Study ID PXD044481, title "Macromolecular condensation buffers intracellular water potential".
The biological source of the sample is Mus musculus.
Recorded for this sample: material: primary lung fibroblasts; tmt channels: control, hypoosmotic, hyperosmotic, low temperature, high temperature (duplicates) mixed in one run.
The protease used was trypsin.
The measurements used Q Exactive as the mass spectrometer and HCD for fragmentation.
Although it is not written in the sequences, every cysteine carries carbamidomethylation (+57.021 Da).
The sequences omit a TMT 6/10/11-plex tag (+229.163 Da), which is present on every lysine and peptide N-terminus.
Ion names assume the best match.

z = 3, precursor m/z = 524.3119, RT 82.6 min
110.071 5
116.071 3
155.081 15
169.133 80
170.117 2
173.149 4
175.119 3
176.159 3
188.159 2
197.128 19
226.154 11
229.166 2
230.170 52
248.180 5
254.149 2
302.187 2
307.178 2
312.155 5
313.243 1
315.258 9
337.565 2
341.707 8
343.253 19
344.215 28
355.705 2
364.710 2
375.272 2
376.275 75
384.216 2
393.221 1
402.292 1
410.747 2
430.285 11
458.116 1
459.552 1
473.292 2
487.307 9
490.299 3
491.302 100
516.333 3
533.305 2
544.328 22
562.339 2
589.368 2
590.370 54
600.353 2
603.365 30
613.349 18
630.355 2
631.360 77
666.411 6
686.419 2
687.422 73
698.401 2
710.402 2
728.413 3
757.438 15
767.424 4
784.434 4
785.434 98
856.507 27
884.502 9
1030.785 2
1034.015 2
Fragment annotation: 376.275 [y1], 491.302 [y2], 590.370 [y3], 687.422 [y4], 344.215 [y4 2+], 343.253 [b1], 430.285 [b2], 487.307 [b3], 544.328 [b4], 631.360 [b5], 728.413 [b6], 785.434 [b7], 884.502 [b8], 473.292 [y2-H2O], 613.349 [b5-H2O], 710.402 [b6-H2O], 767.424 [b7-H2O], 315.258 [a1], 402.292 [a2], 516.333 [a4], 603.365 [a5], 757.438 [a7], 856.507 [a8], 155.081 [int. PG], 169.133 [int. VP-CO], 197.128 [int. VP], 254.149 [int. PGV], 312.155 [int. PVD], 230.170 [whole tag]
Leading candidate: LSGGSPGVPVDK [secure, 99%]
PTMs: only the fixed ones
Precursor mass error: +0.4 ppm
Backbone bonds with an ion: 11 of 11
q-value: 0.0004
Neutral mass: 1569.914 Da
Order taken from the database: none